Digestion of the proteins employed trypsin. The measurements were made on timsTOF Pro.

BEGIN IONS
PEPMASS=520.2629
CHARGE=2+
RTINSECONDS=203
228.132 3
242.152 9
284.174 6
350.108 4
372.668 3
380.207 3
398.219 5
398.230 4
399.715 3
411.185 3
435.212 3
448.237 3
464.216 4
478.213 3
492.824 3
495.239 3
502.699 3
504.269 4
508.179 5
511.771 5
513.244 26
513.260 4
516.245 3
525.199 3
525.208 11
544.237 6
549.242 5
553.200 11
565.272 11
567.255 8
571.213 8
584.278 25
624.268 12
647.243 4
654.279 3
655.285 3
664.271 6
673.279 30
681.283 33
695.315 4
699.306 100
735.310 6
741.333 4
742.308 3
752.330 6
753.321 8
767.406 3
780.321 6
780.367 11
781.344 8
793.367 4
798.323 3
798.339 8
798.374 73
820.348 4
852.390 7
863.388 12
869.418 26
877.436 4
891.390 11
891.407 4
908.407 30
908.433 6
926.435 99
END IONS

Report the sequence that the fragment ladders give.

Given a precursor m/z of 520.2629 and a charge of 2+, the neutral mass equals 1038.511 Da.

With water plus a proton (19.018) as the starting point, the y ladder from the C-terminus reads:
y2 284.174: +265.156 = possibly H + K (order not shown)
y3 398.219: +114.045 = N
y4 513.244: +115.025 = D
y5 584.278: +71.034 = A
y6 699.306: +115.028 = D
y7 798.374: +99.068 = V
y8 869.418: +71.044 = A
y9 926.435: +57.017 = G
Delta mass, final y ion to intact peptide (MH+): 113.08 = L/I

Result: LGAVDADN[265.156], incomplete where a mass is shown. Mass does not tell L from I, so L stands for either.

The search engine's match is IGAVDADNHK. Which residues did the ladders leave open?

HK accounts for the 265.156 gap (calc. 265.154).
Its calculated mass is 1038.509 Da, and the precursor gives 1038.511.

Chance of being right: 99%
Fragment matches: 242.152 b3+; 284.174 y2+; 380.207 y3-H2O+; 398.219 y3+; 435.212 y8++; 495.239 y4-H2O+; 513.244 y4+; 567.255 y5-NH3+; 584.278 y5+; 699.306 y6+; 780.367 y7-H2O+; 781.344 y7-NH3+; 798.374 y7+; 852.390 y8-NH3+; 869.418 y8+; 908.433 y9-H2O+; 926.435 y9+